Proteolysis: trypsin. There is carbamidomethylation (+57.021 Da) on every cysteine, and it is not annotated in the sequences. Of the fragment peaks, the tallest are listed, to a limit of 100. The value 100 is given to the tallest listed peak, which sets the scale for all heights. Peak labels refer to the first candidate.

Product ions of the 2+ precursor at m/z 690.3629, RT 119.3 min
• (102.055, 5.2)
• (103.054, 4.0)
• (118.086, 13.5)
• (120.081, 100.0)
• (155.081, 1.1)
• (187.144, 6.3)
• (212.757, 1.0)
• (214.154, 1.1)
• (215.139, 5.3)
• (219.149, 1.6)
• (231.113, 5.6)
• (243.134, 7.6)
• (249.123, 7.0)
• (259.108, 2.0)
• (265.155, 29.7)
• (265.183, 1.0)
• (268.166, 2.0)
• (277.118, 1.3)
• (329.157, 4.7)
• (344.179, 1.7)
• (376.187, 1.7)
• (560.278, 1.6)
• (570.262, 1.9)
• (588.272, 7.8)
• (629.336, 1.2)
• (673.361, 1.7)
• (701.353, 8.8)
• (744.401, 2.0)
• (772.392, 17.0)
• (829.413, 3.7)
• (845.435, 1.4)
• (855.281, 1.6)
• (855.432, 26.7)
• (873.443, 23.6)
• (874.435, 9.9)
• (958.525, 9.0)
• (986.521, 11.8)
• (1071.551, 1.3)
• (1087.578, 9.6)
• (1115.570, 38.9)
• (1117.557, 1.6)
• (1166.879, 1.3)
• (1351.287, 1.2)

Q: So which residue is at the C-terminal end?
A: V, that is, valine.

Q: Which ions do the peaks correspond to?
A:
102.055 → imm(E)
118.086 → y1
120.081 → imm(F)
187.144 → internal-TL-28
215.139 → internal-TL
243.134 → internal-IE
249.123 → internal-EF-28
259.108 → internal-EF-18
265.155 → y2
277.118 → internal-EF
329.157 → b3
344.179 → internal-TIE
376.187 → y3-18
560.278 → a6
570.262 → b6-18
588.272 → b6
673.361 → a7
701.353 → b7
744.401 → a8
772.392 → b8
855.432 → b9-18
873.443 → b9
958.525 → a10
986.521 → b10
1087.578 → a11
1115.570 → b11

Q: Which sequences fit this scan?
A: RGDASTLATIEFV
Probability: 0.99
Close rivals: none in contention

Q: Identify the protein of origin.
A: Large ribosomal subunit protein bL17 (rplQ, P56042, Helicobacter pylori), residues 104 to 116.

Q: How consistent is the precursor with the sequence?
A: The calculated m/z comes out at 690.3619, for an error of +1.5 ppm.

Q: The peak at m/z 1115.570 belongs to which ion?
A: Identity of m/z 1115.570: b11 - the first 11 residues (RGDASTLATIE), charge 1+.